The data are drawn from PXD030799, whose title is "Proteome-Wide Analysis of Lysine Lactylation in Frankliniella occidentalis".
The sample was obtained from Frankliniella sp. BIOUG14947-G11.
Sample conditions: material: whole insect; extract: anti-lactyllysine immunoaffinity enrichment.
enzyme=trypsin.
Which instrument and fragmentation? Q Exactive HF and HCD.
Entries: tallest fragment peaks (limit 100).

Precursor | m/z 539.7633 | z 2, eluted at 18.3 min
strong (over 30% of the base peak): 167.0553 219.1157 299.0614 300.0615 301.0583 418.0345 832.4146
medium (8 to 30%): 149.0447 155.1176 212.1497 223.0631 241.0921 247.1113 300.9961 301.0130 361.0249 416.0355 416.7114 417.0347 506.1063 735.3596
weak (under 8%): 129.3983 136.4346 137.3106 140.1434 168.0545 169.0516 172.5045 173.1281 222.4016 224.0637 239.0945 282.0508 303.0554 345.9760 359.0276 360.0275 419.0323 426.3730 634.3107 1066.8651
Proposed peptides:
- M[Oxidation]VPTSDK[Lactyl]GR, probability 0.35
Precursor neutral mass: 1077.512 Da
Marked peaks:
ion	m/z
y5	634.31
y6	735.36
y7	832.41
y7++	416.71
b2	247.11
a2	219.12